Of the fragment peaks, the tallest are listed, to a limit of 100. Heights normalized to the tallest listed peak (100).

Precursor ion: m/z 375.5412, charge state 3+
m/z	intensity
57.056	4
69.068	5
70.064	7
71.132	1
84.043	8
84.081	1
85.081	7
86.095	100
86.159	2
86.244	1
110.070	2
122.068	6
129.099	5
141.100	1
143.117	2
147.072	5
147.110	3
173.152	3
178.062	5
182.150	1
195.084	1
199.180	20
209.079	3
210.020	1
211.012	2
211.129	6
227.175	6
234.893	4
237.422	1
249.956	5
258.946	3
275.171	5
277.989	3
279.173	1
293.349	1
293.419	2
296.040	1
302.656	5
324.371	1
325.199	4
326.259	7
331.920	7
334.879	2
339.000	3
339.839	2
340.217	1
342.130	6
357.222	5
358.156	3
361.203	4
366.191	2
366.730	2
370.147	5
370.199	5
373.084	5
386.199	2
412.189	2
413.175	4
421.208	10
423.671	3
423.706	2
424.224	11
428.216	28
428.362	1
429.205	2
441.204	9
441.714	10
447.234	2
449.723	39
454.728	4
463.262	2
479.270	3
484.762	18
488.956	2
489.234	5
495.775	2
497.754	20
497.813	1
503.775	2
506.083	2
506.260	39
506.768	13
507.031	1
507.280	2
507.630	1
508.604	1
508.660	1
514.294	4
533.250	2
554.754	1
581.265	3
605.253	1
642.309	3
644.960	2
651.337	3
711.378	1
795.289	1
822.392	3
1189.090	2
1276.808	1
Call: ILGHK[Carbamyl]EEQK
How sure: 85%
Competing matches: something unlisted, probability 15%
Theoretical neutral mass: 1123.5986 Da; Explained intensity: 48%; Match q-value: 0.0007; Protein match: Dehydrin ERD10 (L484_011671, W9RF95); Residues: 136-144; Order not fixed by the main ion series: none
Peak annotations: y1 147.110 | y2 275.171 | y4 533.250 | y6(2+) 421.208 | y7(2+) 449.723 | y8(2+) 506.260 | b2 227.175 | b4(2+) 211.129 | b6(2+) 361.203 | y3-H2O 386.199 | y7-NH3(2+) 441.204 | y8-NH3(2+) 497.754 | a2 199.180 | internal LGHK[Carbamyl] 479.270 | imm. E-H2O 84.043 | imm. K-NH3 84.081 | imm. L/I 86.095 | imm. H 110.070

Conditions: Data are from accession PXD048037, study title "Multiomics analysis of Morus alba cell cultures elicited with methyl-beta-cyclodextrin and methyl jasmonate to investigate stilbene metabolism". The material is from Morus alba. Sample conditions: material: suspension culture cells; extract: total protein, phenol extraction, tryptic digest. Cleaved with trypsin. How were the spectra acquired? On 6550 iFunnel Q-TOF LC/MS, using CID.